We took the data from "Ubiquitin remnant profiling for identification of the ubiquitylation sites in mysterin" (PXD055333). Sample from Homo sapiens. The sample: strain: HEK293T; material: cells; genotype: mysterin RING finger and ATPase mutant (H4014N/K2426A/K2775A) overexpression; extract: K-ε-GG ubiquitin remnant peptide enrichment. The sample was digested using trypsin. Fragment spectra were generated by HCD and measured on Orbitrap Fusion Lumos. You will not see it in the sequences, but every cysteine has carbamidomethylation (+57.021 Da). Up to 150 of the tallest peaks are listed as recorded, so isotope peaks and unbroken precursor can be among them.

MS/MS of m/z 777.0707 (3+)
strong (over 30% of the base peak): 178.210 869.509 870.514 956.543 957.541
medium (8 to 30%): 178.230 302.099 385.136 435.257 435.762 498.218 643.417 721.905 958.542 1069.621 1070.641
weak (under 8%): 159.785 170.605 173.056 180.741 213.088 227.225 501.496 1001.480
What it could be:
1) DGETLEELMK[+114.0429]LSPEELLLR: 90%
Modified residues: a diglycine remnant of ubiquitin on K10 | Elemental formula: C100H169N25O36S | Precursor mass error: +0.9 ppm | Bonds covered: 7 of 18 | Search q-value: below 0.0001 | Source protein: Plastin-3 (PLS3, P13797) | Organism: Homo sapiens | Order not shown by the fragments: D1-G2, T4-L8, M9-K10, P13-E14, E15-R19
Fragment assignments: 643.417 = y5, 869.509 = y7, 435.257 = y7 2+, 956.543 = y8, 1069.621 = y9, 721.905 = y11 2+, 173.056 = b2, 302.099 = b3, 385.136 = b4-H2O, 498.218 = b5-H2O, 870.514 = y7 M+1, 957.541 = y8 M+1, 958.542 = y8 M+2